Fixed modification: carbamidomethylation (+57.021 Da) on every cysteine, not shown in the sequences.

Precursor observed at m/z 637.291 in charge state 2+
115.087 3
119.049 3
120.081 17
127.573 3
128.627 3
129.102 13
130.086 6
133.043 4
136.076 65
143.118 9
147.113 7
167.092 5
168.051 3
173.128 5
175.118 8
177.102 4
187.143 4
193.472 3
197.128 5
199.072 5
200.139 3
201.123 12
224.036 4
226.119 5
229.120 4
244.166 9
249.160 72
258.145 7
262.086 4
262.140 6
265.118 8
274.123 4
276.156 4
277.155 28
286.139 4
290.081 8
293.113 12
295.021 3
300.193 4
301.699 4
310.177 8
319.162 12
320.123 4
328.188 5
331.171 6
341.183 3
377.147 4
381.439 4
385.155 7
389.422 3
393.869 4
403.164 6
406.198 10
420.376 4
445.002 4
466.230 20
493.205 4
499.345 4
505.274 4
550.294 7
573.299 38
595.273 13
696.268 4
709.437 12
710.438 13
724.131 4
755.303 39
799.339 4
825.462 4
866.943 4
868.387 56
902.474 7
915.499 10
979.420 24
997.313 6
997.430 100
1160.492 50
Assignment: IYELCEFGDK, very strong
Calculated mass: 1272.5696 Da
Cleavages seen: 9 of 9
Order not shown by the fragments: none
Peak labels: 147.113 is y1; 262.140 is y2; 319.162 is y3; 466.230 is y4; 595.273 is y5; 755.303 is y6; 868.387 is y7; 997.430 is y8; 1160.492 is y9; 277.155 is b2; 406.198 is b3; 129.102 is y1-H2O; 130.086 is y1-NH3; 979.420 is y8-H2O; 249.160 is a2; 262.086 is int(CE-CO); 265.118 is int(YE-CO); 274.123 is int(LC); 290.081 is int(CE); 293.113 is int(YE); 320.123 is int(FGD); 385.155 is int(ELC-H2O); 403.164 is int(ELC); 120.081 is imm. F; 133.043 is imm. C(cam); 136.076 is imm. Y

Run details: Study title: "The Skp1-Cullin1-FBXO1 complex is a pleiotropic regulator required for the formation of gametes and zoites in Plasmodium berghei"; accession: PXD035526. Sample from Plasmodium berghei anka.